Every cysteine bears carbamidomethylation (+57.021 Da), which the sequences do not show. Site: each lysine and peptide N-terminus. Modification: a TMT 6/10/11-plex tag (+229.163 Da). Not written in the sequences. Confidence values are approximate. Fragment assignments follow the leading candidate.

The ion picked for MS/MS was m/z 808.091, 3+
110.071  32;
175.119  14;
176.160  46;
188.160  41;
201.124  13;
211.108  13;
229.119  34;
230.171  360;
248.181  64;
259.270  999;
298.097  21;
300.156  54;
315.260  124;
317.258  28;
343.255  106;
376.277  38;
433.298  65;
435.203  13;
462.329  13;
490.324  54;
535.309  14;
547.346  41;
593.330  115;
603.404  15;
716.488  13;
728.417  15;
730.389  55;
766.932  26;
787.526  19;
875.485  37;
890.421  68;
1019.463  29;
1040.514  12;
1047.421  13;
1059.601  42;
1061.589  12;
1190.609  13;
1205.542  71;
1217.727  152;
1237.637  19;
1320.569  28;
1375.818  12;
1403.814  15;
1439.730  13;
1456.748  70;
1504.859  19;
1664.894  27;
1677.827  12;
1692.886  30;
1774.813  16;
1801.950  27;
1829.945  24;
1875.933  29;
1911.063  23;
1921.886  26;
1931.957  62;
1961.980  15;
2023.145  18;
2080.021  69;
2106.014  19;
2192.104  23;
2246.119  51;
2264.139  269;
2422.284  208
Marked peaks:
376.277: y1 +K
433.298: y2 +G
593.330: y3 +C
730.389: y4 +H
890.421: y5 +C
1019.463: y6 +E
1205.542: y7 +W
1320.569: y8 +D
1677.827: y9 +K
1875.933: y11 +PT
2080.021: y13 +FG
1040.514: y13(2+)
343.255: b1 +I
490.324: b2 +F
547.346: b3 +G
1217.727: b7
1403.814: b8 +W
766.932: b9(2+) +E
1692.886: b10 +C
1829.945: b11 +H
315.260: a1
462.329: a2
1375.818: a8
1664.894: a10
1801.950: a11
110.071: immonium H
230.171: cleaved tag
Candidate: IFGPTKDWECHCGK [confident]
Mods: only the fixed ones
Molecular formula: C100[13C]12H171N24[15N]3O28S2
Intensity explained: 41%
Protein: DNA-directed RNA polymerase subunit beta' (rpoC, P37871)
Protein positions: 51-64
Species: Bacillus subtilis
Precursor neutral mass: 2421.251 Da
Order taken from the database: P4-T5

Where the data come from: Sample source (organism): Bacillus subtilis PY79. Protease for the digest: trypsin. Spectra from Orbitrap Fusion.